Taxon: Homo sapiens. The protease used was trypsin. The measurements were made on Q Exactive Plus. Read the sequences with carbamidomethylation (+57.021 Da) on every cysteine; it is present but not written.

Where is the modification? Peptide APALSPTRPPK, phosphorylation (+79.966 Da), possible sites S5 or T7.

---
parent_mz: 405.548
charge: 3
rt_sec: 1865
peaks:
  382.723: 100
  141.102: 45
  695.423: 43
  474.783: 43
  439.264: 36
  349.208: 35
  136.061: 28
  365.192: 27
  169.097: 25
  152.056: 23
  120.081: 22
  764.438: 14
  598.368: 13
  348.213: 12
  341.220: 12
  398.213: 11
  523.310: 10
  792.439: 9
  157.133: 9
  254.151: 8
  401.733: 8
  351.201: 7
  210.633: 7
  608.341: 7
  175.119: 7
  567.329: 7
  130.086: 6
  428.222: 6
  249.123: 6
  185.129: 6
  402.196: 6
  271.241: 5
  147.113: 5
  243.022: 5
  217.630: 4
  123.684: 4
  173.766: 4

Result: site S5, APALS(+79.97)PTRPPK. Ion evidence (y6(2+) at 348.213, y5 at 598.368 and y6 at 695.423) fits S5, not T7.

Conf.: high
Fragment annotation:
147.113  y1
341.220  y3
598.368  y5
695.423  y6
348.213  y6(2+)
169.097  b2
130.086  y1-NH3
764.438  y7-H3PO4
382.723  y7-H3PO4(2+)
439.264  y8-H3PO4(2+)
474.783  y9-H3PO4(2+)
523.310  y10-H3PO4(2+)
141.102  a2
157.133  int(AL-CO)
185.129  int(AL)